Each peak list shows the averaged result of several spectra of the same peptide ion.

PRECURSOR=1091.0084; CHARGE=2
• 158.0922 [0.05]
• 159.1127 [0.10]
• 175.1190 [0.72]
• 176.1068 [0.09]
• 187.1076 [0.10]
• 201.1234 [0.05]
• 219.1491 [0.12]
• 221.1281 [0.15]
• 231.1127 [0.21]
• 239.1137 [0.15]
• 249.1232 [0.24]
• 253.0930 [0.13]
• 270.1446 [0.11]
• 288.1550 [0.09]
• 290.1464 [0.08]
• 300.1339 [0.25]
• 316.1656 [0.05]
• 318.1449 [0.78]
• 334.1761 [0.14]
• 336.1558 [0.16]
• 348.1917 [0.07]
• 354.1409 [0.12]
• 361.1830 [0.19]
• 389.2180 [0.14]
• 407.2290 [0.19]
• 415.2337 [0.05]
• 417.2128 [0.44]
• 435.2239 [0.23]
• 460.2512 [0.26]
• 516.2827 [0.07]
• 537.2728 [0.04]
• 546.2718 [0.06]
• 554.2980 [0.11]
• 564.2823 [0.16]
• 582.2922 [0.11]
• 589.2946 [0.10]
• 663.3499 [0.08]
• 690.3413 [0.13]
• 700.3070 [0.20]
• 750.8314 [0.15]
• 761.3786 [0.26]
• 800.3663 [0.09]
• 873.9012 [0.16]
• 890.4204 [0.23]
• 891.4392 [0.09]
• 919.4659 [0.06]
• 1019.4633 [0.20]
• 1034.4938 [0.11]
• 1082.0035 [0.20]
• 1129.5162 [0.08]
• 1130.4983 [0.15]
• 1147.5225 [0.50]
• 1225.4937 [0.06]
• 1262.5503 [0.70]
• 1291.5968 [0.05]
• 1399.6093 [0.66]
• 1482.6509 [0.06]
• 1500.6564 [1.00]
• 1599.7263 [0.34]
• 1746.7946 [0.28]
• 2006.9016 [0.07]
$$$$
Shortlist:
#1 FTSVFVTHDQEEATEVADR, 0.99
Mods: none; Calculated mass: 2180.0022 Da; Intensity explained: 92%; Order taken from the database: F1-T2
Labelled peaks: y1 at 175.1190, y2 at 290.1464, y3 at 361.1830, y4 at 460.2512, y5 at 589.2946, y6 at 690.3413, y7 at 761.3786, y8 at 890.4204, y9 at 1019.4633, y10 at 1147.5225, y11 at 1262.5503, y12 at 1399.6093, y12++ at 700.3070, y13 at 1500.6564, y13++ at 750.8314, y14 at 1599.7263, y14++ at 800.3663, y15 at 1746.7946, y15++ at 873.9012, b2 at 249.1232, b3 at 336.1558, b4 at 435.2239, b5 at 582.2922, b8 at 919.4659, b9 at 1034.4938, b11 at 1291.5968, b18 at 2006.9016, y1-NH3 at 158.0922, y10-H2O at 1129.5162, y10-NH3 at 1130.4983, y13-H2O at 1482.6509, b2-H2O at 231.1127, b3-H2O at 318.1449, b4-H2O at 417.2128, b5-H2O at 564.2823, b6-H2O at 663.3499, a2 at 221.1281, a4 at 407.2290, a5 at 554.2980, p-H2O++ at 1082.0035, int(SV-CO) at 159.1127, int(SV) at 187.1076, int(VT) at 201.1234, int(TH) at 239.1137, int(HD) at 253.0930, int(TSV-H2O) at 270.1446, int(TSV) at 288.1550, int(SVF-H2O) at 316.1656, int(SVF) at 334.1761, int(FVT) at 348.1917, int(THD) at 354.1409

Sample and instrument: Taxon: Escherichia coli. The experiment used HCD for fragmentation.